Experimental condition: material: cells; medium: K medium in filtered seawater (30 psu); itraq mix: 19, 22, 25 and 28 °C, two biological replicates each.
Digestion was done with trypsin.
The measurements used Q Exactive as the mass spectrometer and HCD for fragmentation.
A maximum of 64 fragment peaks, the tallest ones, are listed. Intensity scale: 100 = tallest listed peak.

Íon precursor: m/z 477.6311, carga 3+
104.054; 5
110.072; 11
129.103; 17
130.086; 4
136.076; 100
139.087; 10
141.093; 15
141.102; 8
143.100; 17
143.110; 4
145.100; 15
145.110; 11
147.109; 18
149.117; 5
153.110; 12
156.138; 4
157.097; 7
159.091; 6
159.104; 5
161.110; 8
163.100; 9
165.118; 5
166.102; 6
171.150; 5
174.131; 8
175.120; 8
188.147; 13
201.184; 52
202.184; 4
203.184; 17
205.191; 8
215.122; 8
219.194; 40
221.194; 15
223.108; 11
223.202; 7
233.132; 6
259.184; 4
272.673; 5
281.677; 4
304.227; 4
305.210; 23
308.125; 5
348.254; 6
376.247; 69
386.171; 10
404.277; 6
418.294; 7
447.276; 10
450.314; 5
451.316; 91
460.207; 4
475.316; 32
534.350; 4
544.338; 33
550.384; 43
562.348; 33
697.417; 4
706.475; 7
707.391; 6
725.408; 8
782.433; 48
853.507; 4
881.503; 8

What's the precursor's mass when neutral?
1429.871 Da [(m/z − 1.00728) × 3].

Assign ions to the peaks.
451.316 y1 +K[+304.2054]; 550.384 y2 +V; 706.475 y4 +GV; 376.247 b1 +[+304.2054]-A; 475.316 b2 +V; 562.348 b3 +S; 725.408 b4 +Y; 782.433 b5 +G; 881.503 b6 +V; 544.338 b3-H2O; 348.254 a1; 534.350 a3; 697.417 a4; 853.507 a6; 129.103 internal-GV-CO; 157.097 internal-GV; 308.125 internal-SYG; 136.076 imm. Y; 305.210 tag ion

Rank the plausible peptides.
[+304.2054]-AVSYGVVK[+304.2054]
Est. probability: 0.99

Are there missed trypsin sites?
Zero missed sites.